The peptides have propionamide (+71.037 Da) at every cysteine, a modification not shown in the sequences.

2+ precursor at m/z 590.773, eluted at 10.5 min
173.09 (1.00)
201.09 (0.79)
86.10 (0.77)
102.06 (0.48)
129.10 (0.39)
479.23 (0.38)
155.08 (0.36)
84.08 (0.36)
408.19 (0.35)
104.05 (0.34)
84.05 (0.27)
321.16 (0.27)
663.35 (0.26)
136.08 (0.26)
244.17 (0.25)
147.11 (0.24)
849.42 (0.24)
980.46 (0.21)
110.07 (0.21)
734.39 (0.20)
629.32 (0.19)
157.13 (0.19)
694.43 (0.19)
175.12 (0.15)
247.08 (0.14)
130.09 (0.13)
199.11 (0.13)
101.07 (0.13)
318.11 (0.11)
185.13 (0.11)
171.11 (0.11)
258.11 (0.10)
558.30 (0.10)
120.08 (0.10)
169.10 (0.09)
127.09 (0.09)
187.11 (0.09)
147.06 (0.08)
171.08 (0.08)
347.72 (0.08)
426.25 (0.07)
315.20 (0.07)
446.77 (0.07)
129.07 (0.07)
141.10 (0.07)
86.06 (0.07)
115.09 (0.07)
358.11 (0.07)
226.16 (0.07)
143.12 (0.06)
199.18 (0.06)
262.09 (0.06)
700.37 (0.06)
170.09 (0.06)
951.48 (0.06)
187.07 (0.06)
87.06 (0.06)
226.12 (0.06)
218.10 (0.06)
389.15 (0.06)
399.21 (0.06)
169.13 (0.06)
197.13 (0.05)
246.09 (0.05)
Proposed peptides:
- AEMDAAIASCK (prob. 0.99)
Mods: only the fixed ones
Formula: C47H81N13O18S2
Theoretical neutral mass: 1179.5264 Da
Explained intensity: 65%
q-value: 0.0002
Protein: Methylmalonate-semialdehyde/malonate-semialdehyde dehydrogenase [acylating], mitochondrial (ALDH6A1, Q02252)
Protein positions: 77-87
Neutral mass: 1179.531 Da
Residues whose order the peaks leave open: A1-E2, A6-I7
Interpreted peaks:
173.09 (1.00) (a2)
201.09 (0.79) (b2)
86.10 (0.77) (imm(L/I))
102.06 (0.48) (imm(E))
129.10 (0.39) (y1-H2O)
479.23 (0.38) (y4)
155.08 (0.36) (?)
84.08 (0.36) (imm(K-NH3))
408.19 (0.35) (y3)
104.05 (0.34) (imm(M))
84.05 (0.27) (imm(E-H2O))
321.16 (0.27) (y2)
663.35 (0.26) (y6)
136.08 (0.26) (?)
244.17 (0.25) (?)
147.11 (0.24) (y1)
849.42 (0.24) (y8)
980.46 (0.21) (y9)
110.07 (0.21) (?)
734.39 (0.20) (y7)
629.32 (0.19) (?)
157.13 (0.19) (AI-CO internal)
694.43 (0.19) (?)
175.12 (0.15) (?)
247.08 (0.14) (MD internal)
130.09 (0.13) (y1-NH3)
199.11 (0.13) (?)
101.07 (0.13) (?)
318.11 (0.11) (MDA internal)
185.13 (0.11) (AI internal)
171.11 (0.11) (?)
258.11 (0.10) (DAA internal)
558.30 (0.10) (?)
120.08 (0.10) (?)
169.10 (0.09) (?)
127.09 (0.09) (?)
187.11 (0.09) (?)
147.06 (0.08) (?)
171.08 (0.08) (?)
347.72 (0.08) (?)
426.25 (0.07) (?)
315.20 (0.07) (?)
446.77 (0.07) (?)
129.07 (0.07) (?)
141.10 (0.07) (?)
86.06 (0.07) (?)
115.09 (0.07) (?)
358.11 (0.07) (?)
226.16 (0.07) (?)
143.12 (0.06) (?)
199.18 (0.06) (?)
262.09 (0.06) (SC internal)
700.37 (0.06) (?)
170.09 (0.06) (?)
951.48 (0.06) (?)
187.07 (0.06) (DA internal)
87.06 (0.06) (?)
226.12 (0.06) (?)
218.10 (0.06) (?)
389.15 (0.06) (MDAA internal)
399.21 (0.06) (?)
169.13 (0.06) (?)
197.13 (0.05) (?)
246.09 (0.05) (?)

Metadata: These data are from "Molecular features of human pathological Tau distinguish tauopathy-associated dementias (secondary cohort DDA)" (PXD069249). In terms of species, the sample is from Homo sapiens. Sample conditions: material: brain tissue, Brodmann area 39; extract: sarkosyl-insoluble fraction; clinical group: progressive supranuclear palsy. Proteolytic enzyme: trypsin. These are HCD spectra acquired on Q Exactive HF.